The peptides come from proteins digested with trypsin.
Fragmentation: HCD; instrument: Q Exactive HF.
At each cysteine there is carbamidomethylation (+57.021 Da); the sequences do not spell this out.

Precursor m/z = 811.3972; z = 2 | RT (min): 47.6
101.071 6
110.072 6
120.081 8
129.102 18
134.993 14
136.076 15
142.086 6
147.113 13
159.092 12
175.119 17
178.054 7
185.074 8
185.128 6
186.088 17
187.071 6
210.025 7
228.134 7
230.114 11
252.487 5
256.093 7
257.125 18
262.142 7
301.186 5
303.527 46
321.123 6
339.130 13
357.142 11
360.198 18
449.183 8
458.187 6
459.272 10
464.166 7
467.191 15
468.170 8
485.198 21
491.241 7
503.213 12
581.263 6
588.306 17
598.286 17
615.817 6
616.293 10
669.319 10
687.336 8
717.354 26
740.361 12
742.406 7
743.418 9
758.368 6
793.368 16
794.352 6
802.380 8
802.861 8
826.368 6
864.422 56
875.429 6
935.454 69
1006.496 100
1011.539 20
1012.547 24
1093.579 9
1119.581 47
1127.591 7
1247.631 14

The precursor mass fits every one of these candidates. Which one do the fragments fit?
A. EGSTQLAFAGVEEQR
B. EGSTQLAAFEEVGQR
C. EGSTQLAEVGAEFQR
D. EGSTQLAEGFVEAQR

B fits best.

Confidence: 99%
Explained peaks: y1 at 175.12, y3 at 360.20, y4 at 459.27, y5 at 588.31, y6 at 717.35, y7 at 864.42, y8 at 935.45, y9 at 1006.50, y10 at 1119.58, y11 at 1247.63, b2 at 187.07, b5 at 503.21, b6 at 616.29, b7 at 687.34, b8 at 758.37, y11-NH3 2+ at 615.82, b3-H2O at 256.09, b4-H2O at 357.14, b5-H2O at 485.20, b6-H2O at 598.29, b7-H2O at 669.32, b8-H2O at 740.36, precursor-H2O 2+ at 802.38, internal LA at 185.13, internal GQ at 186.09, internal TQ at 230.11, imm(Q) at 101.07, imm(F) at 120.08